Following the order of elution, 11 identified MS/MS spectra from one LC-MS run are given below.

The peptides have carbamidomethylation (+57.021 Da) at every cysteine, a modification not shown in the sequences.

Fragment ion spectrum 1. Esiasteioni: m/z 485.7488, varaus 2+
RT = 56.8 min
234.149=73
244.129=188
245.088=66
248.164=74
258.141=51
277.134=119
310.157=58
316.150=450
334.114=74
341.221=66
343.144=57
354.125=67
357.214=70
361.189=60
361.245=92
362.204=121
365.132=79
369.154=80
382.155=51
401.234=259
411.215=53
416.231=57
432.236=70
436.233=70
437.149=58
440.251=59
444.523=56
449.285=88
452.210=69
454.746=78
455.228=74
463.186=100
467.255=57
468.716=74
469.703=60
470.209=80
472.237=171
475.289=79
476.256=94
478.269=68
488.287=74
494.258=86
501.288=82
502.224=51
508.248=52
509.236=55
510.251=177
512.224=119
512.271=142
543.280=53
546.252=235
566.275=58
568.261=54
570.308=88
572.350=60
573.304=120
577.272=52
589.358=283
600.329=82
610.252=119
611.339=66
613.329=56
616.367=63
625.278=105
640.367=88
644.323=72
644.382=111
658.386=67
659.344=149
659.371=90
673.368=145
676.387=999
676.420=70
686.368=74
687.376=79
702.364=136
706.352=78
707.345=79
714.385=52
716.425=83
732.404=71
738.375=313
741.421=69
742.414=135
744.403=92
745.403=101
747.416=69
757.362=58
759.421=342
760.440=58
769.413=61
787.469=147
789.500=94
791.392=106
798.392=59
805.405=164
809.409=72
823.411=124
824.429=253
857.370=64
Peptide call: FM[Oxidation]SLDLTK
How sure: 99%
Lower-ranked matches: n/a
Backbone bonds with an ion: 5 of 7
Protein: Membrane glycoprotein spo14 (spo14, Q10659)
Fragment annotation:
y2: 248.164
y3: 361.245
b5-CH4SO: 546.252
y5: 589.358
b5: 610.252
y6-H2O: 658.386
b6-CH4SO: 659.344
y6-NH3: 659.371
y6: 676.387
y7-CH4SO: 759.421
y7-H2O: 805.405
y7: 823.411

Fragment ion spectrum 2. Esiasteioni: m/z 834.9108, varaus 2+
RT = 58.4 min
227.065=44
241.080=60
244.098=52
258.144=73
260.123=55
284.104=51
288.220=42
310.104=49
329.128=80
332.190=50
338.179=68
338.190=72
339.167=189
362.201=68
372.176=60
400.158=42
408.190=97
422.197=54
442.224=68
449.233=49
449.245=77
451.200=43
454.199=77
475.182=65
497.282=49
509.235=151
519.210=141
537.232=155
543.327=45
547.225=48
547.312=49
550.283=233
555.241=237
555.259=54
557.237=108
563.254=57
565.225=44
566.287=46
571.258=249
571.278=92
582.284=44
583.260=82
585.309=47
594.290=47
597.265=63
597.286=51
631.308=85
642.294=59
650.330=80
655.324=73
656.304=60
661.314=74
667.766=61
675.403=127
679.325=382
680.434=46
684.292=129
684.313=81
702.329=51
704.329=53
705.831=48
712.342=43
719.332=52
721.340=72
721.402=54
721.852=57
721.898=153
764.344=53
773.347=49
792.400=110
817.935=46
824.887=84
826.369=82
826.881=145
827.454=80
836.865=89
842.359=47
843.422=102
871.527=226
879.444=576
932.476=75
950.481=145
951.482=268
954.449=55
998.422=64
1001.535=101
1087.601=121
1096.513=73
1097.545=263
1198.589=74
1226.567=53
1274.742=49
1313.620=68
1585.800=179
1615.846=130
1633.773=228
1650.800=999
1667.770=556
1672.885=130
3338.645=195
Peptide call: QVQDTFASIETSSQK
How sure: 99%
Lower-ranked matches: n/a
Backbone bonds with an ion: 11 of 14
Protein: V-type proton ATPase subunit G (vma10, O74174)
Fragment annotation:
y2-NH3: 258.144
b3-H2O: 338.179
b3-NH3: 339.167
y3: 362.201
y4: 449.233
y5: 550.283
b5-NH3: 555.241
y6-H2O: 661.314
y6: 679.325
y13-H2O++: 712.342
b6: 719.332
y13++: 721.340
b7-NH3: 773.347
y7: 792.400
y8: 879.444
y9-H2O: 932.476
y9: 950.481
y10: 1097.545
y11: 1198.589
y12: 1313.620

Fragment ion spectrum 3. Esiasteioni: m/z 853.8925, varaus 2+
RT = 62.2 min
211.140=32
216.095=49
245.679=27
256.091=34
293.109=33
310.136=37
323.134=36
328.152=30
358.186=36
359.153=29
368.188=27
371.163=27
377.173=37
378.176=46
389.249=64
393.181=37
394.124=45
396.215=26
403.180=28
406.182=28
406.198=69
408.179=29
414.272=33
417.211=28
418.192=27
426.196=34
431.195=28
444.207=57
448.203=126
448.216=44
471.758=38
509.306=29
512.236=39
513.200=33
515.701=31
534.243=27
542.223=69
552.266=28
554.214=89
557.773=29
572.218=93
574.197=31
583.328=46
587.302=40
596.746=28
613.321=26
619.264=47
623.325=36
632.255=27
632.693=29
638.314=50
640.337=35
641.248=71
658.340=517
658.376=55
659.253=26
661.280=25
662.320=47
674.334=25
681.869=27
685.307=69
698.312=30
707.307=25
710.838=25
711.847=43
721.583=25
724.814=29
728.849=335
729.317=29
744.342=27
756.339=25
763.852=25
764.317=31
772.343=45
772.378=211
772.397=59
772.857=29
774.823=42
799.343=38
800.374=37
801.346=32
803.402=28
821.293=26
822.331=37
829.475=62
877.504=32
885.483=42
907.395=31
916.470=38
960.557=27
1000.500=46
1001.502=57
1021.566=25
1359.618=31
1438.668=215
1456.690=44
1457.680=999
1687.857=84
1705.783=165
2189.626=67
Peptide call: YSPTEEDLNPIADDK
How sure: 99%
Lower-ranked matches: n/a
Backbone bonds with an ion: 8 of 14
Protein: Conserved oligomeric Golgi complex subunit 3 (cog3, Q9Y7Z4)
Fragment annotation:
internal PTE: 328.152
y3-H2O: 359.153
y3: 377.173
y7-NH3++: 378.176
b4-H2O: 431.195
y4: 448.203
internal PIADD: 512.236
y6-H2O: 640.337
y6: 658.340
internal PTEEDL: 685.307
y13++: 728.849
y14-NH3++: 763.852
y7: 772.378
b7: 822.331
y8: 885.483
y9: 1000.500
y9 iso1: 1001.502
y12: 1359.618
y13-H2O: 1438.668
y13: 1456.690

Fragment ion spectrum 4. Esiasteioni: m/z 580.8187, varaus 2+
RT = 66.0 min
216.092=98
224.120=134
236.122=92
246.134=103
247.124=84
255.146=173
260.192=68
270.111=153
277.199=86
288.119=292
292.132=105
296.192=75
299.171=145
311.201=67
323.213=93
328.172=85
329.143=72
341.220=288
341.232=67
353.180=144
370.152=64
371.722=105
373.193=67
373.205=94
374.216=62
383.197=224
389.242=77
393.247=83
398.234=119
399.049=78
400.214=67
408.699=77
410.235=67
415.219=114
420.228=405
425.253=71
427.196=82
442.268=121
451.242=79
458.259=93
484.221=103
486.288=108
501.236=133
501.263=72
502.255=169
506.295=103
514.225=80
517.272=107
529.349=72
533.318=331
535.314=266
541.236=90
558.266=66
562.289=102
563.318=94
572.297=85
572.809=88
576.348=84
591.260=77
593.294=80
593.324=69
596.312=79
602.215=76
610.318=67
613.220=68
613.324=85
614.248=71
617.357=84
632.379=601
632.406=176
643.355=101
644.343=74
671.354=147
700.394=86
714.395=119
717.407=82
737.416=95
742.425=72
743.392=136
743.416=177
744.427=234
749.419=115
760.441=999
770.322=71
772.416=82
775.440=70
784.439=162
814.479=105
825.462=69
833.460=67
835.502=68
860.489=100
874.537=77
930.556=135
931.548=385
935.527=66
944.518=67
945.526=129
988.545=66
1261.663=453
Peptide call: ETGLQVICIK
How sure: 99%
Lower-ranked matches: n/a
Backbone bonds with an ion: 7 of 9
Protein: UPF0744 protein C106.03 (SPBC106.03, Q9URV8)
Fragment annotation:
y2: 260.192
b3-H2O: 270.111
b3: 288.119
internal GLQ: 299.171
internal LQV: 341.220
internal VIC: 373.193
b4-H2O: 383.197
y3: 420.228
y4: 533.318
b6-H2O: 610.318
y5: 632.379
y6-NH3: 743.416
y6: 760.441
y8: 930.556

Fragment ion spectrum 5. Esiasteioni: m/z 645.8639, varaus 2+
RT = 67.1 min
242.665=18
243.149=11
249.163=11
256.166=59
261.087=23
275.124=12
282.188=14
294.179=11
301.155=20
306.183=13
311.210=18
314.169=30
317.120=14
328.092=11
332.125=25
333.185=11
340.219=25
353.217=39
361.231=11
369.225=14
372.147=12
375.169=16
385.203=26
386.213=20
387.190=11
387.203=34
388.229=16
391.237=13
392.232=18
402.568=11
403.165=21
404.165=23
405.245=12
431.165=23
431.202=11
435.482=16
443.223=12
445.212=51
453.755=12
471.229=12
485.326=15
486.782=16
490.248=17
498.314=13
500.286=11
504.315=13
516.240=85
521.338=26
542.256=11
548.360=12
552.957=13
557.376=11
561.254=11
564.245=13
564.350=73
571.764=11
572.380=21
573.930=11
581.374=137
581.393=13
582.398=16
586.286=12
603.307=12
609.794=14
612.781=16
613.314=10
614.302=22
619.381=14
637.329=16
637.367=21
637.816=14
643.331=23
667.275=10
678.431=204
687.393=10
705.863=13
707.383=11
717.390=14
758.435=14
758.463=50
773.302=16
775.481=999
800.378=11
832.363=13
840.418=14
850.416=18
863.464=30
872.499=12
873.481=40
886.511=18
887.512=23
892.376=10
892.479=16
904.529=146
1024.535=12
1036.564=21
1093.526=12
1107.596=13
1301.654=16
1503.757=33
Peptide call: LAAMEPPPPVLR
How sure: 90%
Lower-ranked matches: n/a
Backbone bonds with an ion: 5 of 11
Protein: Vacuolar protein sorting-associated protein 1 (vps1, Q9URZ5)
Fragment annotation:
b3: 256.166
internal PPV: 294.179
internal AME: 332.125
b4: 387.203
internal PPPV: 391.237
internal AAME: 403.165
internal PPPVL: 504.315
b5: 516.240
y5-NH3: 564.350
y5: 581.374
b6: 613.314
y6: 678.431
y7-NH3: 758.463
y7: 775.481
y8-H2O: 886.511
y8-NH3: 887.512
y8: 904.529

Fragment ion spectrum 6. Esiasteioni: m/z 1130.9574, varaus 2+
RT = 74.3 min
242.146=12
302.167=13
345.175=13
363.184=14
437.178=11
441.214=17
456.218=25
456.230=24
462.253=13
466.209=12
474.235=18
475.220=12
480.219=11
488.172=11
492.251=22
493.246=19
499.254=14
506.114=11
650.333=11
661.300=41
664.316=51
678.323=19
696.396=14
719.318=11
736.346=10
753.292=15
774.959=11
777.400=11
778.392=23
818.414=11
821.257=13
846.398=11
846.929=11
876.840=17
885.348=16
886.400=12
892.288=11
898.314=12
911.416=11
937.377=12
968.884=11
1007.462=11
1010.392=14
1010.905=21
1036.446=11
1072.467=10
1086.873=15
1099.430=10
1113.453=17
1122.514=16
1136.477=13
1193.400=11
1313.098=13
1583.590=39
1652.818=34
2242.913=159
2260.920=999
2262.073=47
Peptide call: QLSYWGEDCDDDISDVTDK
How sure: 90%
Lower-ranked matches: n/a
Backbone bonds with an ion: 8 of 18
Protein: Probable sphingolipid long chain base-responsive protein pil1 (pil1, O74960)
Fragment annotation:
b2: 242.146
y3-H2O: 345.175
y3: 363.184
y4: 462.253
b4-H2O: 474.235
b4-NH3: 475.220
b4: 492.251
a5: 650.333
b5-NH3: 661.300
y6: 664.316
b5: 678.323
y7: 777.400
y15-NH3++: 876.840
y15++: 885.348
y9: 1007.462
y17++: 1010.392
y14: 1583.590
parent: 2260.920

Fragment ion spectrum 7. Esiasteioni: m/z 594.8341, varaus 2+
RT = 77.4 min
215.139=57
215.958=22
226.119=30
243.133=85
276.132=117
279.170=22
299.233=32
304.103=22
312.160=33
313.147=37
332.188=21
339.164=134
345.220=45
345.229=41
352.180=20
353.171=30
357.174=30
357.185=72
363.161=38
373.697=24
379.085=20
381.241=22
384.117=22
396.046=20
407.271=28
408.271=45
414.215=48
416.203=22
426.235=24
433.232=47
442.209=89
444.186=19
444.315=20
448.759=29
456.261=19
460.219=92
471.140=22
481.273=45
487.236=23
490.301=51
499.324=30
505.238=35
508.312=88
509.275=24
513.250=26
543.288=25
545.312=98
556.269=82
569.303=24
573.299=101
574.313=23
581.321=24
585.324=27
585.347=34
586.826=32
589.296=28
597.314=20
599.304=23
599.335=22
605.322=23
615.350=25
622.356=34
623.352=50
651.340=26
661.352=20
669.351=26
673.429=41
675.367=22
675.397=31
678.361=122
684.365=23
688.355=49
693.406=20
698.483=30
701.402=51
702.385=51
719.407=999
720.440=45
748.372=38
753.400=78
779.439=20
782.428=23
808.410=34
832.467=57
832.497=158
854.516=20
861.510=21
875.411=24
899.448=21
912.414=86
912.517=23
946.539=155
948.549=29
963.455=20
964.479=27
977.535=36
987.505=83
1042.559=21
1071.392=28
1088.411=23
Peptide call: ELNLPNTFLK
How sure: 99%
Lower-ranked matches: n/a
Backbone bonds with an ion: 7 of 9
Protein: Presequence protease, mitochondrial (cym1, O42908)
Fragment annotation:
a2: 215.139
b2: 243.133
b3-H2O: 339.164
b3: 357.174
y3: 407.271
internal LPNT: 426.235
internal PNTF: 460.219
y4-H2O: 490.301
y4: 508.312
internal PNTFL: 573.299
y5-NH3: 605.322
y5: 622.356
y6-H2O: 701.402
y6-NH3: 702.385
y6: 719.407
y7: 832.497
y8: 946.539
b9: 1042.559

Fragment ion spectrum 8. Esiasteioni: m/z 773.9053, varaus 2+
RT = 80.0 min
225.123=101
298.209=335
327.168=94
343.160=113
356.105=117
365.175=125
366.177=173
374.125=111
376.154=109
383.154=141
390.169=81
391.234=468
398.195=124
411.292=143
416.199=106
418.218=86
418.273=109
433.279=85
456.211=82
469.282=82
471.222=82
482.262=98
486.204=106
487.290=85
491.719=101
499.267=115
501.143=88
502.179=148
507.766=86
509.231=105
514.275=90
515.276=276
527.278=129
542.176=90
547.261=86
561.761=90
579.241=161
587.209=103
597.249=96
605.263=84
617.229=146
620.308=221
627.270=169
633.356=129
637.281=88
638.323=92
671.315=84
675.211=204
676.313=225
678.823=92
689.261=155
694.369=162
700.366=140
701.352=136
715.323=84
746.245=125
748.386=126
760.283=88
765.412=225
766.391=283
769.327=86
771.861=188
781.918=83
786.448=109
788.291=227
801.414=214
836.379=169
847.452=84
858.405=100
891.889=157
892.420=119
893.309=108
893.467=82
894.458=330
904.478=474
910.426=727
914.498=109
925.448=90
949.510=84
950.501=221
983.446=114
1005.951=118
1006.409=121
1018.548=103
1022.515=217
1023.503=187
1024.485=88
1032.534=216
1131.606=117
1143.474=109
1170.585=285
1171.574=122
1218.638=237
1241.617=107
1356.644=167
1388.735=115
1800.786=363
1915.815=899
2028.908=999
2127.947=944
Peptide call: GASLSVQGVDELPFK
How sure: 90%
Lower-ranked matches: n/a
Backbone bonds with an ion: 8 of 14
Protein: Conserved oligomeric Golgi complex subunit 6 (cog6, O94677)
Fragment annotation:
y3: 391.234
y4-NH3: 487.290
y9-H2O++: 507.766
b6: 515.276
y5: 633.356
b8: 700.366
y6: 748.386
y7: 847.452
y8: 904.478
y9: 1032.534
y10: 1131.606
y11: 1218.638

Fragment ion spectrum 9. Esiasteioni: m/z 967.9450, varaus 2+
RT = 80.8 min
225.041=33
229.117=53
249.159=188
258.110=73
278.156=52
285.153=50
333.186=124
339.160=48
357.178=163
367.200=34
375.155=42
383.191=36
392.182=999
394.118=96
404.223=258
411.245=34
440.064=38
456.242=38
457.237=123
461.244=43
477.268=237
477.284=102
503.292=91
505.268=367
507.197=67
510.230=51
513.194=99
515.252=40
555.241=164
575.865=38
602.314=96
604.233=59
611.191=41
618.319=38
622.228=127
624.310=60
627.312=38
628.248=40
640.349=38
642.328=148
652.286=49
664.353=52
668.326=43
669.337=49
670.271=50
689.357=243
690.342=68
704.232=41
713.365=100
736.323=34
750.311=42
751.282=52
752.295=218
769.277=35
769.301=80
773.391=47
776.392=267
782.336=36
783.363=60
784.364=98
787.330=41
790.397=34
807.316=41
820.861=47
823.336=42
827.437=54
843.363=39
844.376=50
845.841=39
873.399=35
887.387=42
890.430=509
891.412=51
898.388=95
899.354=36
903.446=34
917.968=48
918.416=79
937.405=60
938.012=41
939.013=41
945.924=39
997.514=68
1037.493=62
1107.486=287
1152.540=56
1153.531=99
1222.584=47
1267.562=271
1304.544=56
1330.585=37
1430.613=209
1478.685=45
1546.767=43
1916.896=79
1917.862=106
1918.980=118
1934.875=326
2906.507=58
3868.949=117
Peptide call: YIDIYDDFNSADVAASR
How sure: 99%
Lower-ranked matches: n/a
Backbone bonds with an ion: 12 of 16
Protein: Probable importin c550.11 (SPCC550.11, O59809)
Fragment annotation:
internal ID: 229.117
a2: 249.159
y3: 333.186
internal ADVA: 357.178
b3: 392.182
y4: 404.223
a4: 477.268
y5: 503.292
b4: 505.268
y6: 618.319
b5: 668.326
y7: 689.357
y8: 776.392
b6: 783.363
y15-H2O++: 820.861
y9-NH3: 873.399
y9: 890.430
b7: 898.388
y10: 1037.493
y11: 1152.540
y12: 1267.562
y13: 1430.613
parent: 1934.875

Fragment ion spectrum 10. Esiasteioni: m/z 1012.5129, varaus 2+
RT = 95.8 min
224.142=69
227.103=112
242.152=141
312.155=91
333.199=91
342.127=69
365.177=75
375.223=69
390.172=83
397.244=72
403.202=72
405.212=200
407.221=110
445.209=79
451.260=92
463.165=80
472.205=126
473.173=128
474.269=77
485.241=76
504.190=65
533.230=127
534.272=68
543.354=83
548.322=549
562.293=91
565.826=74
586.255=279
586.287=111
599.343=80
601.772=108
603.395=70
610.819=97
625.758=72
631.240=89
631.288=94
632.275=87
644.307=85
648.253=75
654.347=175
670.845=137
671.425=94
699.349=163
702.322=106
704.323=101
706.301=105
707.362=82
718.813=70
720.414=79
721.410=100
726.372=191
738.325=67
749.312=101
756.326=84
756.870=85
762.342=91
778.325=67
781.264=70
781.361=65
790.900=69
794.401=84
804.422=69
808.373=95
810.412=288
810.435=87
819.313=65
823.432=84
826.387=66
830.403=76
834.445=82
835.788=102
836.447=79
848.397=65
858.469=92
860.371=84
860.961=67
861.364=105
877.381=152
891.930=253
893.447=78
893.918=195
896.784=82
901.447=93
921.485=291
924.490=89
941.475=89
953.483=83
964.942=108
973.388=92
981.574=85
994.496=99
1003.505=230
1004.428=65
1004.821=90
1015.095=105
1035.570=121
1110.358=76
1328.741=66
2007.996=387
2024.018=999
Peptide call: QLYPEMDLLSNATPYLR
How sure: 99%
Lower-ranked matches: n/a
Backbone bonds with an ion: 9 of 16
Protein: ABC1 family protein C21C3.03, mitochondrial (SPBC21C3.03, Q9P7M0)
Fragment annotation:
b2-H2O: 224.142
b2: 242.152
b3: 405.212
y3: 451.260
internal PEMD: 473.173
b4-NH3: 485.241
y4: 548.322
internal PEMDL: 586.255
y6: 720.414
b6: 762.342
y14++: 810.412
y7: 834.445
b7: 877.381
y15++: 891.930
y8: 921.485
parent-H2O++: 1003.505
parent: 2024.018

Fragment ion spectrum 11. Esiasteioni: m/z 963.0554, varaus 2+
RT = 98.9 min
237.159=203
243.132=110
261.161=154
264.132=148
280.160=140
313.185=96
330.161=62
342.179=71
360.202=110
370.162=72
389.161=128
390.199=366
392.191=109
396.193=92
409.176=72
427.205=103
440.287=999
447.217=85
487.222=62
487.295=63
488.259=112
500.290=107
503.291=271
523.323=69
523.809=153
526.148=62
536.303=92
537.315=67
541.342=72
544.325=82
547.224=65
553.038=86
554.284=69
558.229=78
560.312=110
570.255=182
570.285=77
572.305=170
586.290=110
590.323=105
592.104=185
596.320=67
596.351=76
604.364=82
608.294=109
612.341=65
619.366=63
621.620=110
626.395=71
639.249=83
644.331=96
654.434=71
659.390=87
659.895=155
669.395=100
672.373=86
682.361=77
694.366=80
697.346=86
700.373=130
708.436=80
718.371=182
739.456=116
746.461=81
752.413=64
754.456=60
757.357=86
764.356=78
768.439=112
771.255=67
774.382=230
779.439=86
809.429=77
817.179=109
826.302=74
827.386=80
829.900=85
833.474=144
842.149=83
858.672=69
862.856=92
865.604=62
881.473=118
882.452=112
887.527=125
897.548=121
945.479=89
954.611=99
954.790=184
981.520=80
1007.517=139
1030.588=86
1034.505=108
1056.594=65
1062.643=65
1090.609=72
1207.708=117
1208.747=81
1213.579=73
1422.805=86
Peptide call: EIFLSQPTLLELTPPVK
How sure: 90%
Lower-ranked matches: n/a
Backbone bonds with an ion: 7 of 16
Protein: Serine/threonine-protein phosphatase PP-Z (pzh1, P78968)
Fragment annotation:
b2: 243.132
b3: 390.199
y4: 440.287
b4: 503.291
y5-H2O: 523.323
y5: 541.342
b5-H2O: 572.305
b5: 590.323
y11++: 604.364
y12-H2O++: 659.390
y12-NH3++: 659.895
b6-H2O: 700.373
b6: 718.371
y14++: 768.439
y15-NH3++: 833.474
y11: 1207.708
y13: 1422.805

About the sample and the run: Species of origin: Schizosaccharomyces pombe 927. The study identifies translational activators (Cbp7, Cbp8) and partners controlling Cytb and Cox1 synthesis in fission yeast mitochondria. cMyc-tagged Cbp7, Mrh5 and Ppr4 were immunoprecipitated from mitochondrial extracts, with an untagged wild type as control, and co-purifying proteins were identified by LC-MS/MS. Sample conditions: material: mitochondria; extract: anti-cMyc immunoprecipitate. For digestion, trypsin was used. Spectra were acquired on timsTOF Pro.